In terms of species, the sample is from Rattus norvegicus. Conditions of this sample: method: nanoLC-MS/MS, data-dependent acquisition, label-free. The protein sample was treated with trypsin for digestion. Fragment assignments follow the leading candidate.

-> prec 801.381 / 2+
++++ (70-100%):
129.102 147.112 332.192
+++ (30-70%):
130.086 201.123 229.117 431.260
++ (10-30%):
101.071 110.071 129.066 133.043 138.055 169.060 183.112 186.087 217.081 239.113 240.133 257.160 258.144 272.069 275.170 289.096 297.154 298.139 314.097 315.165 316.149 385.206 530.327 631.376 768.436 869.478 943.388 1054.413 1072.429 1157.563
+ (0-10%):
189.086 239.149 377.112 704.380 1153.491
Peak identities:
ion	m/z
y1	147.11
y2	275.17
y3	332.19
y4	431.26
y5	530.33
y6	631.38
y7	768.44
y8	869.48
y10	1157.56
b2	229.12
b3	316.15
b9	1072.43
y1-18	129.10
y1-17	130.09
y2-18	257.16
y2-17	258.14
y3-17	315.17
b3-18	298.14
b9-18	1054.41
b10-18	1153.49
a2	201.12
GQ internal	186.09
SE-28 internal	189.09
SE internal	217.08
TH internal	239.11
C[Carbamidomethyl]Q internal	289.10
SEC[Carbamidomethyl] internal	377.11
Imm-Q	101.07
Imm-H	110.07
Imm-C(cam)	133.04
Sequences that fit:
1) LDSEC[Carbamidomethyl]QTHTVVGQK (very strong)
Modified residues: carbamidomethylation on C5
Calculated monoisotopic mass: 1600.7515 Da
Explained intensity: 85%
Protein: Odorant-binding protein (Obp1f, P08937)
Position in protein: 75-88
Precursor neutral mass: 1600.747 Da